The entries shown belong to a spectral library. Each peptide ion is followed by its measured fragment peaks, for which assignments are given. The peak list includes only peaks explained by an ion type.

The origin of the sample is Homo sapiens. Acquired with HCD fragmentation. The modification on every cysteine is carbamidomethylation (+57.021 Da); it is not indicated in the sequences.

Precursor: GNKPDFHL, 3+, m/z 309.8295
110.072 35 immonium H
120.082 10 immonium F
132.103 12 y1
155.046 12 b2-NH3
172.073 8 b2
269.163 34 y2
283.142 34 b3-NH3
285.136 26 FH internal
304.155 13 p-NH3³⁺
305.654 7 y5-H2O²⁺
314.660 40 y5²⁺
370.193 17 y6-NH3²⁺
378.707 53 y6²⁺
380.194 16 b4-NH3
400.164 10 DFH internal
416.232 56 y3
427.217 44 y7-NH3²⁺
435.729 43 y7²⁺
495.224 8 b5-NH3
497.218 14 PDFH internal
513.250 16 y4-H2O
531.258 33 y4
610.300 10 y5-H2O
628.313 100 y5
Estimated confidence: very strong, 99%

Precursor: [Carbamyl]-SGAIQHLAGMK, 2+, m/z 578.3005
129.102 44 y1-H2O
130.086 36 y1-NH3
147.113 63 y1
170.056 87 b2-H2O
188.067 40 b2
231.109 25 a3
242.150 21 IQ internal
251.150 20 HL internal
259.104 100 b3
266.125 11 QH internal
278.153 15 y2
335.175 41 y3
372.188 17 b4
379.208 42 IQH internal
384.195 12 y7-NH3²⁺
406.212 61 y4
449.252 14 y8²⁺
513.282 15 y10²⁺
519.296 54 y5
637.306 15 b6
656.354 80 y6
767.387 46 y7-NH3
784.413 61 y7
878.448 13 b9
897.498 33 y8
1025.559 10 y10
Estimated confidence: very strong, 99%